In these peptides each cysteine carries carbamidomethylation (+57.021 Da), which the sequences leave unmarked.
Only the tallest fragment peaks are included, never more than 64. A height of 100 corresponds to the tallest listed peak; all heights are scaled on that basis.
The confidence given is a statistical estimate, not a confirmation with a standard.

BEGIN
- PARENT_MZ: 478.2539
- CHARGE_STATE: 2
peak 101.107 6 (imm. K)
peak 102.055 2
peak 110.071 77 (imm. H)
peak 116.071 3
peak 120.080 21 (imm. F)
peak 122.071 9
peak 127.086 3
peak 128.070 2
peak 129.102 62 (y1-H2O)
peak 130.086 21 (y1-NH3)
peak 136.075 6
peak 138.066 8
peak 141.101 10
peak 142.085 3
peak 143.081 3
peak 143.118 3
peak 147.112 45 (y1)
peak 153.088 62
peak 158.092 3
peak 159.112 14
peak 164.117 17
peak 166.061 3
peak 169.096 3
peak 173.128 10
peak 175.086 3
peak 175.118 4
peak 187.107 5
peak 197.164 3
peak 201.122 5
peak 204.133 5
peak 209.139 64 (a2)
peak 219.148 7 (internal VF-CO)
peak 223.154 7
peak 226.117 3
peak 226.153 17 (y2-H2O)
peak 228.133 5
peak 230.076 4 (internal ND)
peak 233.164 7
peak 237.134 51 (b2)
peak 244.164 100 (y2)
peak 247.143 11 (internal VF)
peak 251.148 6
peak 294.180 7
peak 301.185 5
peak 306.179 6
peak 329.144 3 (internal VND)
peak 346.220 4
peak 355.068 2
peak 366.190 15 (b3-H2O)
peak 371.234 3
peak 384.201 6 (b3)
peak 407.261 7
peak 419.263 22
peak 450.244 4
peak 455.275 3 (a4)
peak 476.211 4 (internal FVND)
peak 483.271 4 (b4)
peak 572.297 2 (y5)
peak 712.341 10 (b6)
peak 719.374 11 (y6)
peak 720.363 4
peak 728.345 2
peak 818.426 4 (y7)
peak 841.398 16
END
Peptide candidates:
- HVFVNDPK, 99%
Molecular formula: C44H66N12O12
Matched intensity: 65%
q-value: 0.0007
Precursor neutral mass: 954.493 Da
Peptide ends: one end was not made by the enzyme

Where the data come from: Digestion of the proteins employed trypsin. The measurements were made on Q Exactive. Multiply charged fragments may be listed at their singly charged m/z, since the data were charge-deconvoluted.